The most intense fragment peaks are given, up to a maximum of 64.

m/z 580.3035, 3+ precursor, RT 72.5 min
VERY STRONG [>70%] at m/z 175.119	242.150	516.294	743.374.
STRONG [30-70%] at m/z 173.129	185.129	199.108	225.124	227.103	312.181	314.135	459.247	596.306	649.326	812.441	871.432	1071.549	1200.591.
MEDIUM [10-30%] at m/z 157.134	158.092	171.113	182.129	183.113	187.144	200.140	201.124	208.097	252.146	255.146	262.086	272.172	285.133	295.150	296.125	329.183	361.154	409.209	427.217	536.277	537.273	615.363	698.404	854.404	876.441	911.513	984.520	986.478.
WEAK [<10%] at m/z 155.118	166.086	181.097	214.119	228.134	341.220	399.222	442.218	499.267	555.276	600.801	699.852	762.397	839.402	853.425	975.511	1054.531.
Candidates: {"IQVTPESLQFHFHR": "very strong, 99%"}
PTMs: none | Calculated monoisotopic mass: 1737.8951 Da | Error: -3.7 ppm | Matched intensity: 69% | Cleavages seen: 12 of 13 | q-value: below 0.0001 | Precursor neutral mass: 1737.889 Da | Order taken from the database: I1-Q2
Matched peaks: 158.092 [y1-NH3], 171.113 [int. TP-CO], 173.129 [int. VT-CO], 175.119 [y1], 181.097 [int. TP-H2O], 183.113 [int. VT-H2O], 199.108 [int. TP], 200.140 [int. QV-CO], 201.124 [int. VT], 225.124 [b2-NH3], 227.103 [int. PE], 228.134 [int. QV], 242.150 [b2], 285.133 [int. FH], 295.150 [y2-NH3], 296.125 [int. PES-H2O], 312.181 [y2], 314.135 [int. PES], 329.183 [int. QVT], 341.220 [b3], 427.217 [int. VTPE], 442.218 [y3-NH3], 459.247 [y3], 536.277 [y8^2], 555.276 [int. PESLQ], 596.306 [y4], 600.801 [y9^2], 649.326 [y10^2], 699.852 [y11^2], 743.374 [y5], 854.404 [y6-NH3], 871.432 [y6], 984.520 [y7], 1054.531 [y8-NH3], 1071.549 [y8], 1200.591 [y9]

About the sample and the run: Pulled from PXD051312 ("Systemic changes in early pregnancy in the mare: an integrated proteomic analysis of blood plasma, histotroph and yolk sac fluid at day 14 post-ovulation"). Sample organism: Equus caballus. The study examines systemic proteome changes in early equine pregnancy by comparing blood plasma from pregnant and non-pregnant Thoroughbred mares at day 14 after ovulation. Plasma results were aligned with proteomes of uterine fluid (histotroph) and conceptus yolk sac fluid from 14-day pregnant mares. Proteolytic enzyme: trypsin. The spectra were recorded with HCD fragmentation.